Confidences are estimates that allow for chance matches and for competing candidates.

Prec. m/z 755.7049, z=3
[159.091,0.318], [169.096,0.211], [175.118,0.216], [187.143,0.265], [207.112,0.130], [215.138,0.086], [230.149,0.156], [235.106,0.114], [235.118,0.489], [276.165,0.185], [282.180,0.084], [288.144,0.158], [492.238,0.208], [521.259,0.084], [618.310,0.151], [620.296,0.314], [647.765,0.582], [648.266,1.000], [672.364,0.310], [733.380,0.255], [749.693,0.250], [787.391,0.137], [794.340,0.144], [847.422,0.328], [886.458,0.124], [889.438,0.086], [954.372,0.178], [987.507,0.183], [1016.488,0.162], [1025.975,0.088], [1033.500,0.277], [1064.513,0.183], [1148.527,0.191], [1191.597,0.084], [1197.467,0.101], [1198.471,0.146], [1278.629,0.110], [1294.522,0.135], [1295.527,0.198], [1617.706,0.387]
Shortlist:
- HPALTKPENEDWNLQSETR (99%)
Mods: none
Monoisotopic mass: 2264.0822 Da
Precursor error: +4.7 ppm
Explained intensity: 52%
Backbone bonds with an ion: 11 of 18
Species: Sparus aurata
Measured neutral mass: 2264.093 Da
Order taken from the database: A3-K6, P7-E10, S16-E17
Assignments: 235.12 b2, 1617.71 y13, 847.42 y7, 159.09 imm W, 620.30 y5, 1033.50 y8, 187.14 internal-LT-28, 733.38 y6, 749.69 precursor-18(3+), 175.12 y1, 169.10 internal-PA, 492.24 y4, 1148.53 y9, 276.17 y2, 1064.51 y18(2+), 288.14 b3-18, 230.15 internal-TK, 215.14 internal-LT, 282.18 internal-PAL

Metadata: Species of origin: Sparus aurata. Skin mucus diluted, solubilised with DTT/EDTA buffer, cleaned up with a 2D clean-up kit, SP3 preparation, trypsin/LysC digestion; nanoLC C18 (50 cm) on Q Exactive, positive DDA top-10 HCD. Sample details: material: skin mucus; treatment: hypoxia. Proteins were subjected to digestion with trypsin. Which instrument? Q Exactive.